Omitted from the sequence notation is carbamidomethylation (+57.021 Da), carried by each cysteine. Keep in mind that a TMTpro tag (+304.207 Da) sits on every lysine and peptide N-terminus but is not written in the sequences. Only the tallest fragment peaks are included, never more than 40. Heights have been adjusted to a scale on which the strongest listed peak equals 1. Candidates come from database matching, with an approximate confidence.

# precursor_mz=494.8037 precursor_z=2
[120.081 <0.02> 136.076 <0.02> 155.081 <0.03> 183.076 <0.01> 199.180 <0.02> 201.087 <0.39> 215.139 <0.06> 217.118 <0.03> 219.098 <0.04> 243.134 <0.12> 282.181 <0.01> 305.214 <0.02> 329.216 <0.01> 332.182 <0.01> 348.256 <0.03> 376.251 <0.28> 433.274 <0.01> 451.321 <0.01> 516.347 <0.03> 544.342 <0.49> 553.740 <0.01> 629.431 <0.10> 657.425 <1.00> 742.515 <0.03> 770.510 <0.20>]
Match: APALLEA
Match confidence: fairly confident
Formula: C39[13C]7H78N8[15N]2O13
Error: +0.3 ppm
Explained intensity: 94%
Cleavages seen: 4 of 6
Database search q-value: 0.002
Source protein: PiggyBac transposable element-derived protein 5 (Pgbd5, D3YZI9)
Position in protein: 12-18
Organism: Mus musculus
Observed mass: 987.593 Da
Termini: one end was not made by the enzyme
Labelled peaks:
201.087 → y2-H2O
215.139 → int LE-CO
219.098 → y2
243.134 → int LE
282.181 → int PAL
305.214 → whole tag
332.182 → y3
348.256 → a1
376.251 → b1
516.347 → a3
544.342 → b3
629.431 → a4
657.425 → b4
742.515 → a5
770.510 → b5

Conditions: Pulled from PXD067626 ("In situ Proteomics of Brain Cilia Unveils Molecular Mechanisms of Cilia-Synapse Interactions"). The sample derives from Mus musculus. Conditions of this sample: extract: streptavidin-enriched biotinylated proteins; fraction: fraction 4. Proteins were subjected to digestion with trypsin. The technique used to fragment the peptides was HCD.